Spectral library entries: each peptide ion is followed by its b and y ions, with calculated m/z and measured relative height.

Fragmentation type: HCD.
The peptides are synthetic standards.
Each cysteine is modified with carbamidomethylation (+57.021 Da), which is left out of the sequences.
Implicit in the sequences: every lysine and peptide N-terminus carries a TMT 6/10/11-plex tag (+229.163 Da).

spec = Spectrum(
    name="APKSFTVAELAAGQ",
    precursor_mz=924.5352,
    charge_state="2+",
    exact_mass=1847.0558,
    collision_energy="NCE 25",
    x=[147.0764, 204.0979, 275.1350, 301.2073, 346.1721, 459.2562, 588.2988, 595.3709, 630.8895, 659.3359, 695.4108, 751.9528, 774.4352, 787.4713, 822.9899, 851.5006, 989.6184, 1090.6661, 1189.7345, 1260.7716, 1389.8142, 1502.8983, 1547.8630, 1573.9354],
    intensity=[30, 40, 40, 80, 50, 30, 10, 60, 60, 20, 330, 519, 20, 999, 929, 460, 10, 10, 30, 20, 40, 30, 30, 20],
    annotation=["y1", "y2", "y3", "b1", "y4", "y5", "y6", "b7(2+)", "b8(2+)", "y7", "b9(2+)", "b10(2+)", "y13(2+)", "b11(2+)", "b12(2+)", "b13(2+)", "b5", "b6", "b7", "b8", "b9", "b10", "y13", "b11"]
)

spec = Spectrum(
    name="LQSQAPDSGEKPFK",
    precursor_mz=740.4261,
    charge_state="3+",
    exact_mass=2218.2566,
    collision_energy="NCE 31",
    x=[343.2543, 376.2757, 471.3128, 489.3311, 523.3442, 553.8524, 558.3448, 582.3631, 620.3969, 625.8791, 683.3926, 686.4034, 731.9189, 757.4406, 767.4375, 800.4408, 831.4668, 848.9672, 874.9828, 922.5013, 939.0121, 969.5203, 977.6548, 1056.5522, 1113.5737, 1163.7189, 1242.6163, 1250.7509, 1462.8306, 1533.8677],
    intensity=[230, 90, 160, 280, 20, 20, 70, 50, 440, 999, 10, 160, 270, 260, 160, 380, 50, 20, 180, 40, 190, 450, 40, 20, 20, 20, 110, 30, 70, 10],
    annotation=["b1", "y1", "b2", "y4(2+)", "y2", "y5(2+)", "b3", "y6(2+)", "y3", "y7(2+)", "y8(2+)", "b4", "y9(2+)", "b5", "y10(2+)", "b11(2+)", "y11(2+)", "b12(2+)", "y12(2+)", "b13(2+)", "y13(2+)", "b7", "y4", "b8", "b9", "y6", "b10", "y7", "y9", "y10"]
)

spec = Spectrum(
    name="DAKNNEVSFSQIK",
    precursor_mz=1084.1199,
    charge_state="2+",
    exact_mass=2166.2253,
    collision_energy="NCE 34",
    x=[345.1971, 376.2757, 416.2343, 489.3598, 565.8140, 615.3481, 617.4184, 658.8641, 704.4504, 732.3984, 773.4922, 775.9144, 839.9437, 851.5188, 876.5065, 887.5351, 896.4857, 912.0250, 938.5508, 1001.5780, 1037.6193, 1130.6206, 1166.6619, 1229.6890, 1280.7048, 1316.7211, 1394.7477, 1463.7894, 1678.8801, 1791.9641],
    intensity=[190, 709, 60, 230, 40, 50, 120, 60, 220, 30, 130, 60, 200, 120, 110, 90, 110, 999, 240, 90, 110, 190, 50, 130, 50, 60, 60, 30, 40, 20],
    annotation=["b1", "y1", "b2", "y2", "b6(2+)", "b7(2+)", "y3", "b8(2+)", "y4", "b9(2+)", "b3", "b10(2+)", "b11(2+)", "y5", "y11(2+)", "b4", "b12(2+)", "y12(2+)", "y6", "b5", "y7", "b6", "y8", "b7", "y9", "b8", "y10", "b9", "b11", "b12"]
)

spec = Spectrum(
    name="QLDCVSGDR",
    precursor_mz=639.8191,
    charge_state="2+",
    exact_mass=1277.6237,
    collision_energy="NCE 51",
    x=[175.1190, 290.1459, 347.1674, 358.2288, 434.1994, 471.3128, 533.2678, 586.3398, 693.2985, 746.3704, 808.3254, 921.4095, 1104.5193],
    intensity=[999, 40, 40, 659, 90, 240, 40, 719, 220, 110, 30, 10, 10],
    annotation=["y1", "y2", "y3", "b1", "y4", "b2", "y5", "b3", "y6", "b4", "y7", "y8", "b8"]
)

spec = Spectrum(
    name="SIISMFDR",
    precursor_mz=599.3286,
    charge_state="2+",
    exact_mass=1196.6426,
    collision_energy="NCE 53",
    x=[175.1190, 290.1459, 317.2022, 430.2863, 437.2143, 543.3704, 568.2548, 630.4024, 655.2868, 768.3709],
    intensity=[999, 60, 799, 579, 30, 250, 20, 170, 30, 20],
    annotation=["y1", "y2", "b1", "b2", "y3", "b3", "y4", "b4", "y5", "y6"]
)

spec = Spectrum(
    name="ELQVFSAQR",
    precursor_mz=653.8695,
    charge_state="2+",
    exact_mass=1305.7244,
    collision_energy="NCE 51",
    x=[175.1190, 303.1775, 359.2128, 374.2146, 461.2467, 472.2969, 600.3555, 608.3151, 699.4238, 707.3835, 835.4421, 846.4922, 948.5261],
    intensity=[589, 60, 879, 60, 60, 679, 999, 50, 170, 30, 20, 30, 20],
    annotation=["y1", "y2", "b1", "y3", "y4", "b2", "b3", "y5", "b4", "y6", "y7", "b5", "y8"]
)

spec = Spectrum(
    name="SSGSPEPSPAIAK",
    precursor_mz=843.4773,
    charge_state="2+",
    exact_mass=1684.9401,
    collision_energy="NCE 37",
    x=[317.2022, 376.2757, 404.2343, 408.2631, 447.3128, 456.7894, 461.2557, 548.2878, 560.3969, 569.8371, 631.4340, 645.3405, 728.4868, 774.3831, 815.5188, 871.4359, 912.5716, 958.4679, 1041.6141, 1055.5206, 1126.5577, 1138.6670, 1225.6990, 1239.6418, 1282.7205, 1310.6790, 1369.7524],
    intensity=[320, 669, 240, 10, 859, 40, 360, 999, 340, 20, 80, 40, 789, 909, 120, 70, 859, 280, 50, 10, 190, 330, 40, 130, 50, 80, 60],
    annotation=["b1", "y1", "b2", "y6(2+)", "y2", "y7(2+)", "b3", "b4", "y3", "y9(2+)", "y4", "b5", "y5", "b6", "y6", "b7", "y7", "b8", "y8", "b9", "b10", "y9", "y10", "b11", "y11", "b12", "y12"]
)

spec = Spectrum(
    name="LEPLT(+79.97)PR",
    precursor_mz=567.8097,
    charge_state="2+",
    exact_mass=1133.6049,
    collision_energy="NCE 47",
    x=[175.1190, 272.1717, 343.2543, 472.2969, 569.3496, 682.4337],
    intensity=[549, 999, 380, 569, 100, 50],
    annotation=["y1", "y2", "b1", "b2", "b3", "b4"]
)